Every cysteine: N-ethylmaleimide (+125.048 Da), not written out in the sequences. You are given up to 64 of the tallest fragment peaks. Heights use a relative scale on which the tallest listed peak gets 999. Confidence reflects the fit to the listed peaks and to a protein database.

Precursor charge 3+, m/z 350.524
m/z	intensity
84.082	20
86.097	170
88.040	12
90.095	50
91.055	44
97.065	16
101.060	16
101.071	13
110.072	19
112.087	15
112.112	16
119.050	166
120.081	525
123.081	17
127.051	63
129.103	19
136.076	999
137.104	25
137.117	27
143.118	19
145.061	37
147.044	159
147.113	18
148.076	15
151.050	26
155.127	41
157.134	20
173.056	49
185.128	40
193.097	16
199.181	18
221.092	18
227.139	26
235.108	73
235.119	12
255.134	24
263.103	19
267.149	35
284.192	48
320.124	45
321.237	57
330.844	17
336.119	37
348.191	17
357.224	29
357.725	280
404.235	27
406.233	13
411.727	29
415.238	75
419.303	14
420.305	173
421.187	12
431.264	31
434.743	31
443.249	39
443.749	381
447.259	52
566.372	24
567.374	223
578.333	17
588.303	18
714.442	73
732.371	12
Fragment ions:
155.13	y1
321.24	y2
420.31	y3
567.37	y4
284.19	y4²⁺
714.44	y5
357.73	y5²⁺
415.24	y6²⁺
443.75	y7²⁺
221.09	b2
336.12	b3
137.12	y1-H2O
406.23	y6-H2O²⁺
434.74	y7-H2O²⁺
193.10	a2
145.06	internal GD-CO
173.06	internal GD
235.11	internal DF-CO
263.10	internal DF
320.12	internal GDF
88.04	imm. D
120.08	imm. F
136.08	imm. Y
Best match: YGDFFVR[Label:13C(6)15N(4)]K[Label:13C(6)15N(2)] (confidence 99%)
Mods: a heavy SILAC label on R7 and a heavy SILAC label on K8 | Elemental formula: C38[13C]12H70N6[15N]6O12 | Monoisotopic mass: 1048.5461 Da | Matched intensity: 70% | Bonds covered: 7 of 7 | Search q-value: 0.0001 | Source protein: Eukaryotic translation initiation factor 3 subunit L (eIF3l, Q9VTU4) | Position in protein: 516-523 | Residues the ladder does not order: none

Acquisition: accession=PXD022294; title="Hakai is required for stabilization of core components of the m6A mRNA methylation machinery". Sample species: Drosophila melanogaster. Enzymatic digestion was performed using trypsin. For these measurements the instrument was Q Exactive Plus and fragmentation was done by HCD.